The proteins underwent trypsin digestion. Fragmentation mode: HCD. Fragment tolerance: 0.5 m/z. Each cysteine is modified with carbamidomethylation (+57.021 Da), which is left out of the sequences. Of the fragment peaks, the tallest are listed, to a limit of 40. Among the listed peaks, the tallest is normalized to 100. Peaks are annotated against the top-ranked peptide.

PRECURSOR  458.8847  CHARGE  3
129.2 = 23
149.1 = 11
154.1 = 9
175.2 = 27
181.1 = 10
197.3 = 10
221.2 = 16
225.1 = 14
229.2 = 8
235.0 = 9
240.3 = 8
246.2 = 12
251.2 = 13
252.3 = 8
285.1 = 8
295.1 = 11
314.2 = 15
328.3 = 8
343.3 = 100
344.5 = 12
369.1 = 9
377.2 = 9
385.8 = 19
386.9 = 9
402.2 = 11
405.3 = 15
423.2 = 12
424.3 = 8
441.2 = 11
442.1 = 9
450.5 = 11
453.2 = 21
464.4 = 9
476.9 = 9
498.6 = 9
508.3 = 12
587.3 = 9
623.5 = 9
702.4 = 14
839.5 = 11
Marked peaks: y1 (175.2), y2 (246.2), y3 (343.3), y5 (587.3), y6 (702.4), y7 (839.5), y8^2+ (476.9), y11^2+ (623.5), b4 (423.2), y2-NH3 (229.2), b4-H2O (405.3), b6-H2O^2+ (328.3), b7-H2O^2+ (385.8), b8-H2O^2+ (450.5), precursor-H2O^3+ (453.2)
Possible peptides: {"EGVHLHDEDPAR": "almost certain"}
Molecular formula: C57H87N19O21; Error: -0.1 ppm; Intensity explained: 51%; Cleavages seen: 8 of 11; Precursor neutral mass: 1373.632 Da